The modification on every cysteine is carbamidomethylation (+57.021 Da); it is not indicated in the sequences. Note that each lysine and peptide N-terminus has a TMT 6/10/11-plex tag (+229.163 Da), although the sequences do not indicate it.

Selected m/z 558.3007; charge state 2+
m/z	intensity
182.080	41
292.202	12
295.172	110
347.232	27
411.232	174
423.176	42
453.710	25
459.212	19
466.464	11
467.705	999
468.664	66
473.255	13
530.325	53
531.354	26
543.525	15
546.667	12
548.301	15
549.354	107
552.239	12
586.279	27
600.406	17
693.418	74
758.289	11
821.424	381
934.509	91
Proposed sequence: QTAYQLY
Reliability: 98%
Molecular formula: C49[13C]4H79N10[15N]O15
Monoisotopic mass: 1114.5862 Da
Precursor error: +0.6 ppm
Intensity explained: 30%
Bond coverage: 3 of 6
Measured neutral mass: 1114.587 Da
Termini: one end was not made by the enzyme
Order taken from the database: Q1-A3, Y4-Q5
Fragment annotation:
182.080	41	y1
292.202	12	?
295.172	110	y2
347.232	27	?
411.232	174	?
423.176	42	?
453.710	25	?
459.212	19	?
466.464	11	?
467.705	999	?
468.664	66	?
473.255	13	?
530.325	53	b3
531.354	26	?
543.525	15	?
546.667	12	?
548.301	15	?
549.354	107	?
552.239	12	?
586.279	27	y4
600.406	17	?
693.418	74	?
758.289	11	?
821.424	381	b5
934.509	91	b6

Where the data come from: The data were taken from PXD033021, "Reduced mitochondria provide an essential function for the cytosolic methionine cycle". The sample material stems from Paratrimastix pyriformis. Recorded for this sample: material: cells; tmt channels: differential centrifugation subcellular fractions (LOPIT). The proteins were cleaved with trypsin. Fragmentation by CID; spectra measured on Orbitrap Fusion.